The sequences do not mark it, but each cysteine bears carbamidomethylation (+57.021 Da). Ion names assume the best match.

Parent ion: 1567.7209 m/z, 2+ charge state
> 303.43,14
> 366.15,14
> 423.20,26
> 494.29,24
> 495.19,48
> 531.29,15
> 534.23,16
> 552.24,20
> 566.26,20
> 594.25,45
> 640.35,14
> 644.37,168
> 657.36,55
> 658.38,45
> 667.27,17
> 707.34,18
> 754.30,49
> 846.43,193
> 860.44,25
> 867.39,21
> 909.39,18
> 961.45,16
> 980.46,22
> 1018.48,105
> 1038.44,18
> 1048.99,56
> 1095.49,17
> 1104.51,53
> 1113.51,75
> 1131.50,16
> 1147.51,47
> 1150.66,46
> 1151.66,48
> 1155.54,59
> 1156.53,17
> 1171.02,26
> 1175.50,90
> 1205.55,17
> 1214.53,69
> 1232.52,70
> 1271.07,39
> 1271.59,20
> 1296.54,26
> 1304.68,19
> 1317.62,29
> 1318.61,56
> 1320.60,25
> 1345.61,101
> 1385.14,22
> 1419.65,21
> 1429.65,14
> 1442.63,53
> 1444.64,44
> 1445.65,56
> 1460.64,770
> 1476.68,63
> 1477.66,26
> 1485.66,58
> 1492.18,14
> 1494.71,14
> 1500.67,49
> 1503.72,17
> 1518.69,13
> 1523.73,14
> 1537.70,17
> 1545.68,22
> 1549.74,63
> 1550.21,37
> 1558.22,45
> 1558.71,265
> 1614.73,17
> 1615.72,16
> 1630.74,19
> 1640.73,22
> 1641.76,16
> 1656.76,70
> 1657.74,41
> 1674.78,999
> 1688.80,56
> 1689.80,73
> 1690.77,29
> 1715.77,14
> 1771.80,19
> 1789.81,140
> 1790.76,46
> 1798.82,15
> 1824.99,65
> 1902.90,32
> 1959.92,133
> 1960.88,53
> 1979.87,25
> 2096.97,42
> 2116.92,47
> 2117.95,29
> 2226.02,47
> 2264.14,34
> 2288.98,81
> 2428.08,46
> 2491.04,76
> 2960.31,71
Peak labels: 531.29 [y4], 644.37 [y5], 846.43 [y7], 961.45 [y8], 1018.48 [y9], 1155.54 [y10], 1318.61 [y11], 1419.65 [y12], 1476.68 [y13], 1674.78 [y15], 1789.81 [y16], 1902.90 [y17], 1959.92 [y18], 980.46 [y18^2+], 2096.97 [y19], 1048.99 [y19^2+], 2226.02 [y20], 1113.51 [y20^2+], 1171.02 [y21^2+], 2428.08 [y22], 1214.53 [y22^2+], 1271.07 [y23^2+], 1320.60 [y24^2+], 1385.14 [y25^2+], 366.15 [b2], 495.19 [b3], 594.25 [b4], 707.34 [b5], 909.39 [b7], 1038.44 [b8], 1175.50 [b9], 1232.52 [b10], 1345.61 [b11], 1460.64 [b12], 1715.77 [b15], 1979.87 [b17], 2116.92 [b18], 2288.98 [b20], 2491.04 [b22], 2960.31 [b26], 1656.76 [y15-H2O], 1657.74 [y15-NH3], 1771.80 [y16-H2O], 1104.51 [y20-H2O^2+], 1205.55 [y22-H2O^2+], 1485.66 [y26-NH3^2+], 1442.63 [b12-H2O], 1640.73 [b14-H2O], 1798.82 [b16-H2O], 566.26 [a4], 1147.51 [a9], 1317.62 [a11], 1558.71 [prec-H2O^2+]
Plausible peptides:
  FW(diox)EVISDEHGIDPTGTYHGDSDLQLDR, high
Modifications: dioxidation on W2; Theoretical neutral mass: 3133.3901 Da; Error: +11.8 ppm; Share of listed intensity explained: 77%; Bond coverage: 21 of 26; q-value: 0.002; Organism: Homo sapiens; Order taken from the database: F1-W2, P13-T14, S21-D22, Q24-D26

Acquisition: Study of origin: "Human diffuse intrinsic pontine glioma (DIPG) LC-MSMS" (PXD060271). The sample analysed here came from Homo sapiens. The sample was digested using trypsin. Instrument and fragmentation method: Q Exactive HF, HCD.